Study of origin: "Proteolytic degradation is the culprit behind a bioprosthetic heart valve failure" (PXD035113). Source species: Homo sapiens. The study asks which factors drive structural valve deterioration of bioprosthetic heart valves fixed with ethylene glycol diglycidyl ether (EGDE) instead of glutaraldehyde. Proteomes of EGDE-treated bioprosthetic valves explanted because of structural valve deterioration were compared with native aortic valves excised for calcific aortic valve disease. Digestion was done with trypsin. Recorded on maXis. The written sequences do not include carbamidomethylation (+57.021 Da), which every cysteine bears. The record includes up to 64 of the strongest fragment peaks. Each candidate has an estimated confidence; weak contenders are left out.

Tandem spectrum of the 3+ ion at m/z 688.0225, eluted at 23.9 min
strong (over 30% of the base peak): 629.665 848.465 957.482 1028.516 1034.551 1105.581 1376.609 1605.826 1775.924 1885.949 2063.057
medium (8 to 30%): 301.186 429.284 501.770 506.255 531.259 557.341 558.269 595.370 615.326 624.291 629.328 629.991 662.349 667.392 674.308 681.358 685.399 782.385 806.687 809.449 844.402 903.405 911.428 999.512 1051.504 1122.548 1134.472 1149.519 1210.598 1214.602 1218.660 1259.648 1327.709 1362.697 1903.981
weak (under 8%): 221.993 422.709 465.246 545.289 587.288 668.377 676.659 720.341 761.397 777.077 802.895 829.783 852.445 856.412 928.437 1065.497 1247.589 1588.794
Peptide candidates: unknown
Precursor neutral mass: 2061.046 Da